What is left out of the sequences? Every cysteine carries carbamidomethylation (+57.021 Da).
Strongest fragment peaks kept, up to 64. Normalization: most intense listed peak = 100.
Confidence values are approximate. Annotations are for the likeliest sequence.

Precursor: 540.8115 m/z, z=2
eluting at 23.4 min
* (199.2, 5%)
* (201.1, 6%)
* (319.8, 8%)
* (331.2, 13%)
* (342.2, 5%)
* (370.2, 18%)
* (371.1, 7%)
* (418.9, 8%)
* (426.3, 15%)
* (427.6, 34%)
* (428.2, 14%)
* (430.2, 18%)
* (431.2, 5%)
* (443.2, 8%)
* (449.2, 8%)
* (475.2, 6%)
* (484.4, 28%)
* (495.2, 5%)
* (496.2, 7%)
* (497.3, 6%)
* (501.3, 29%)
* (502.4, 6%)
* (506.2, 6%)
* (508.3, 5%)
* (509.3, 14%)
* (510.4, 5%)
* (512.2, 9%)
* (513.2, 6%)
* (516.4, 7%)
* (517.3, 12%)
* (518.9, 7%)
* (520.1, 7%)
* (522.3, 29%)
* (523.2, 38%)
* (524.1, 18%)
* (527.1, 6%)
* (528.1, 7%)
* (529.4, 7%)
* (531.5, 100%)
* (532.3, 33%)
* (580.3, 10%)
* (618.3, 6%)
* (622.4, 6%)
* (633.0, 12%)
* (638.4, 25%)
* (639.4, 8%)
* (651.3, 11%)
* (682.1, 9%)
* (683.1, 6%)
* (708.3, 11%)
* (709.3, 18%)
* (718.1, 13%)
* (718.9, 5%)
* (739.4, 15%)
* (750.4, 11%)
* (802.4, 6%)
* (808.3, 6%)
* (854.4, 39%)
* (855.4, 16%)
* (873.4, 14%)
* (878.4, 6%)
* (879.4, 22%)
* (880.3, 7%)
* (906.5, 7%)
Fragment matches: 331.2 y3 | 430.2 y4 | 501.3 y5 | 638.4 y6 | 319.8 y6^2 | 739.4 y7 | 370.2 y7^2 | 854.4 y8 | 427.6 y8^2 | 484.4 y9^2 | 342.2 b3 | 443.2 b4 | 580.3 b5 | 651.3 b6 | 750.4 b7 | 906.5 b9 | 199.2 a2 | 531.5 parent-H2O^2 | 431.2 y4 M+1 | 502.4 y5 M+1 | 639.4 y6 M+1 | 855.4 y8 M+1
Potential peptides:
  LLDTHAVGVR (0.99)
Matched intensity: 49%
Bond coverage: 8 of 9

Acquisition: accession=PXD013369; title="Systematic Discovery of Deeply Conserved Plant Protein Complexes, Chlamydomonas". Material from Chlamydomonas reinhardtii was analysed. Experimental condition: run type: fraction series; material: whole cells; fraction: 50. The proteins had been digested by trypsin. Note that fragmentation was by CID. Fragment masses are of low resolution, good to about 0.5 m/z.